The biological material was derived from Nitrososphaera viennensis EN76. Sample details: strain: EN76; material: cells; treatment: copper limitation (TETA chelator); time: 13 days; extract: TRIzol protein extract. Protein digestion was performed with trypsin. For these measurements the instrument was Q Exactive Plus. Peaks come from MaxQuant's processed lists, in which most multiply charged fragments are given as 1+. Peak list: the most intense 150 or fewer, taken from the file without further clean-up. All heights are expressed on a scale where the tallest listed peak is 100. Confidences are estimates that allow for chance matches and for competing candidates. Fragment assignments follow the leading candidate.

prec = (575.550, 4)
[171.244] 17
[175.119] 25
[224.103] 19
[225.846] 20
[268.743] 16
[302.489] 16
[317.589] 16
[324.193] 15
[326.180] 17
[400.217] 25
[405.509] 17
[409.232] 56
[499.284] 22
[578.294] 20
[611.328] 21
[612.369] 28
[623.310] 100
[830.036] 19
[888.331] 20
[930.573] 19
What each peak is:
y1 175.119
b4 400.217
y3 409.232
b5 499.284
y5 611.328
b6 612.369
y10^2+ 623.310
Best hit: VGDKVIVEVDPREHDTTPHR (90%)
Modified residues: none; Intensity explained: 55%; Bond coverage: 7 of 19; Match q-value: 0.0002; Species: Nitrososphaera viennensis; Observed mass: 2298.171 Da